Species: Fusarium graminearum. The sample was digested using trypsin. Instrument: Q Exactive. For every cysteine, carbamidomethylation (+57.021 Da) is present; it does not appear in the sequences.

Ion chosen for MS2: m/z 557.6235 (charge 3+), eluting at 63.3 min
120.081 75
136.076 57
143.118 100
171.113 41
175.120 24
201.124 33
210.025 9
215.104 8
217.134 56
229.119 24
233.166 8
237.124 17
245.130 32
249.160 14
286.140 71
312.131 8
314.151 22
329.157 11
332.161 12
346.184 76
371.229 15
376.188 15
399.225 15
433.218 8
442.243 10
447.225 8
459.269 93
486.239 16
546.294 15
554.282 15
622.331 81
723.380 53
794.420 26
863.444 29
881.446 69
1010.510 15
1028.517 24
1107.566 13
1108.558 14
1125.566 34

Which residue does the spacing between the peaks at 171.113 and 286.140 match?
A residue mass of 115.027, that of aspartate (D), matches the observed gap of 115.027.

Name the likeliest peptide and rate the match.
AVDLFPFSATYLGNR, firm

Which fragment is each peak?
120.081: immonium F | 136.076: immonium Y | 143.118: a2 | 171.113: b2 | 175.120: y1 | 201.124: int. DL-CO | 215.104: int. VD | 217.134: int. FP-CO | 229.119: int. DL | 245.130: int. FP | 286.140: b3 | 314.151: int. PFS-H2O | 329.157: y3-NH3 | 332.161: int. PFS | 346.184: y3 | 371.229: a4 | 376.188: int. DLF | 399.225: b4 | 442.243: y4-NH3 | 459.269: y4 | 546.294: b5 | 554.282: y10-H2O++ | 622.331: y5 | 723.380: y6 | 794.420: y7 | 863.444: y8-H2O | 881.446: y8 | 1010.510: y9-H2O | 1028.517: y9 | 1107.566: y10-H2O | 1125.566: y10

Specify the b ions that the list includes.
b2, b3, b4 and b5.

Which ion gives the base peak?
The peak at m/z 143.118 is a2: the first 2 residues (AV), charge 1+, minus CO.